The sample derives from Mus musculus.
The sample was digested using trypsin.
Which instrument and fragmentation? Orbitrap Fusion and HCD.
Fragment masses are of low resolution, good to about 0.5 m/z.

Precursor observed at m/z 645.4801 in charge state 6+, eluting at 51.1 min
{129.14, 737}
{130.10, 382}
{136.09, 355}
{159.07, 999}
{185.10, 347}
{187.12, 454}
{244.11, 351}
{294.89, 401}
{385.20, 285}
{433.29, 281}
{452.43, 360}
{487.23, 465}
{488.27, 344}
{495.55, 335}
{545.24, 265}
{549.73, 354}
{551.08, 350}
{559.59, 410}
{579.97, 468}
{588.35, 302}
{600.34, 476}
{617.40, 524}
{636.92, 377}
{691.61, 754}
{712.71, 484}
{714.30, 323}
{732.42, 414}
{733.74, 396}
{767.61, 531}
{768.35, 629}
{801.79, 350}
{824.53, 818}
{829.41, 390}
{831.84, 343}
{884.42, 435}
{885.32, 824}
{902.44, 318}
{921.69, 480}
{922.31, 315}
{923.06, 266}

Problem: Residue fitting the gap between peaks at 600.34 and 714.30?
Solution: Observed 113.96, residue mass 114.04, matched to asparagine (N).

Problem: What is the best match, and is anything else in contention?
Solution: TRQTLNSTWQGTDLMHNHVLADDDQSSLDSLGRR (99%)

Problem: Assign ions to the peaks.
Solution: 159.07 is W immonium | 244.11 is b4++ | 487.23 is b4 | 545.24 is b9++ | 588.35 is y5 | 600.34 is b5 | 714.30 is b6 | 902.44 is b8

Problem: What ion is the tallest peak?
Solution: Assignment for m/z 159.07: W immonium, i.e. the immonium ion of tryptophan.